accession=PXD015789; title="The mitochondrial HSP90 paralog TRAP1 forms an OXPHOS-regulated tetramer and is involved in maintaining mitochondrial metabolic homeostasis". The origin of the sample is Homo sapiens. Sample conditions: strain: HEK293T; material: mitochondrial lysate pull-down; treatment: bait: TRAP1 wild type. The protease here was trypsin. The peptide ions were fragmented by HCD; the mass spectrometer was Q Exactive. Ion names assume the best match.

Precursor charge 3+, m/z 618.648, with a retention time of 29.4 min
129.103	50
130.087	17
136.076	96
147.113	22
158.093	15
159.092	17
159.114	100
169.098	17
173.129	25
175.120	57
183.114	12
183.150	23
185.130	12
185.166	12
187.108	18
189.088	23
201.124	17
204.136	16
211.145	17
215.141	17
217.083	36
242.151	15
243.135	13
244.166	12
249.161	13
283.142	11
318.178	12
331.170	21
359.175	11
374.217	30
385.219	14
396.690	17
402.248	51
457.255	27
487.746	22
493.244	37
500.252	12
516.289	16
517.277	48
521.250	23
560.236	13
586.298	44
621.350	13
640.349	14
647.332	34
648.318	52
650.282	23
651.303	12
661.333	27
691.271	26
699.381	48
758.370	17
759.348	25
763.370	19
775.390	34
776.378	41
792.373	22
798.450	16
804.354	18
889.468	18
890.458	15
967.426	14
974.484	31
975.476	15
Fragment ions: 175.120 -> y1, 699.381 -> y7-CH4SO, 586.298 -> y6-CH4SO, 493.244 -> b4, 974.484 -> b9-H2O, 374.217 -> y4, 457.255 -> y5-CH4SO, 661.333 -> b6, 521.250 -> y5, 487.746 -> b9-H2O++, 792.373 -> b7, 331.170 -> b6++, 763.370 -> y7, 396.690 -> b7++, 798.450 -> y8-CH4SO, 158.093 -> y1-NH3, 500.252 -> int(PAMVT)
Best match: [+26.0157]-LDTHPAMVTVLEM[+15.9949]GAAR [0.85]
PTMs: an acetaldehyde adduct on the N-terminus and oxidation on M13 | Calculated mass: 1852.9175 Da | From protein: Heat shock protein 75 kDa, mitochondrial (TRAP1, Q12931) | Residues: 603-619 | Taxon: Homo sapiens | Neutral mass: 1852.922 Da | Order not shown by the fragments: L1-H4, P5-A6, V8-V10, L11-E12, G14-A16